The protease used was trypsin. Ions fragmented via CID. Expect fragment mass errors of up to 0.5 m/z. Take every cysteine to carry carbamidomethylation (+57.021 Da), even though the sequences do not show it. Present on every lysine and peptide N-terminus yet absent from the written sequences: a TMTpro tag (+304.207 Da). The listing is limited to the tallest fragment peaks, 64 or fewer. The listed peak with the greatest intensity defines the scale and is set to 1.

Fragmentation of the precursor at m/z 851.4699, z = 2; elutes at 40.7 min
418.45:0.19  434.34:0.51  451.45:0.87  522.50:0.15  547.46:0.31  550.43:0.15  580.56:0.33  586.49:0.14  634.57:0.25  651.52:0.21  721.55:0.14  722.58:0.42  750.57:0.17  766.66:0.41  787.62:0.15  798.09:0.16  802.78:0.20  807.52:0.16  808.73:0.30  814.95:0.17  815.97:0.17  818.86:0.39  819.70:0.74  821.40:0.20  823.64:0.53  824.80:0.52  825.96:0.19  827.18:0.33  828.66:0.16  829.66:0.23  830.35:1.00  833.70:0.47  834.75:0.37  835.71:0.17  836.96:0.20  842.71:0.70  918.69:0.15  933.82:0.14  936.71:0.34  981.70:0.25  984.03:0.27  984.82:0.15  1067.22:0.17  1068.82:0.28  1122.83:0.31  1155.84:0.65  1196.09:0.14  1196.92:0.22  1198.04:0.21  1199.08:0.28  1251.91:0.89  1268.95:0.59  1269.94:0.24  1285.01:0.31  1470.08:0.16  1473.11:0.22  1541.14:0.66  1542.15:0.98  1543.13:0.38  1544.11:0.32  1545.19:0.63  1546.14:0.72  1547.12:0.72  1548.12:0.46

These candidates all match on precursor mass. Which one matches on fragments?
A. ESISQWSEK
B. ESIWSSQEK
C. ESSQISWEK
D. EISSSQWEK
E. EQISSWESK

D.

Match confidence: very strong
Matched peaks: b1 at 434.34; y1 at 451.45; b2 at 547.46; y2 at 580.56; b3 at 634.57; b4 at 721.55; y3 at 766.66; b5 at 808.73; prec-H2O++ at 842.71; b6-H2O at 918.69; b6 at 936.71; y5 at 981.70; y6 at 1068.82; b7 at 1122.83; y7 at 1155.84; b8 at 1251.91; y8 at 1268.95; y8 isotope at 1269.94